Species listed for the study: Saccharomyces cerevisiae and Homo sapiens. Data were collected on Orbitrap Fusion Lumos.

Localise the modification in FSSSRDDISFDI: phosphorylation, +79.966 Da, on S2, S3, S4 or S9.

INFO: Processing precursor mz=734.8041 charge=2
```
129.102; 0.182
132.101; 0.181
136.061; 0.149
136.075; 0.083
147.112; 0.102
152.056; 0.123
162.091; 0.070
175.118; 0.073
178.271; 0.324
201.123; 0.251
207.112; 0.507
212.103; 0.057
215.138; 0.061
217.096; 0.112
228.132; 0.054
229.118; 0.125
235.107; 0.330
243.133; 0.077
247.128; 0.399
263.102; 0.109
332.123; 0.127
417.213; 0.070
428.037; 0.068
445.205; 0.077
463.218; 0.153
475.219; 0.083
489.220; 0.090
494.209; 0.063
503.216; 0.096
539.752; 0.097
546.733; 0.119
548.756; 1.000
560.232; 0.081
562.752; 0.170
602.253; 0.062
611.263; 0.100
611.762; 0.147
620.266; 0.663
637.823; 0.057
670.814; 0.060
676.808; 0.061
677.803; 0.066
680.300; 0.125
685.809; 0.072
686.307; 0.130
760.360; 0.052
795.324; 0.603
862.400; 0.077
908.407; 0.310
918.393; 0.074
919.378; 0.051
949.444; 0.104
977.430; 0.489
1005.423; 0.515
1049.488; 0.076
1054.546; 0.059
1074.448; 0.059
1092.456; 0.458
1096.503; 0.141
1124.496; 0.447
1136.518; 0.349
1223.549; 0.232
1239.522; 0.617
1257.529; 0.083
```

The answer is S9, corresponding to FSSSRDDIS[Phospho]FDI. Modification at S9 explains b6 at 680.300, b7 at 795.324 and b8 at 908.407; modification at S4 does not. Agreement with b6 at 680.300, b7 at 795.324 and b8 at 908.407 is found for S9 but not for S3. The ions b2 at 235.107, b7 at 795.324 and b8 at 908.407 fit S9 and not S2.

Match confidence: 0.99
Ions assigned: 132.101 y1, 247.128 y2, 235.107 b2, 680.300 b6, 795.324 b7, 908.407 b8, 229.118 y2-H2O, 463.218 y4-H3PO4, 1049.488 y9-H3PO4, 1136.518 y10-H3PO4, 1223.549 y11-H3PO4, 217.096 b2-H2O, 977.430 b9-H3PO4, 489.220 b9-H3PO4^2+, 1124.496 b10-H3PO4, 562.752 b10-H3PO4^2+, 1239.522 b11-H3PO4, 620.266 b11-H3PO4^2+, 207.112 a2, 685.809 parent-H3PO4^2+, 263.102 internal-FD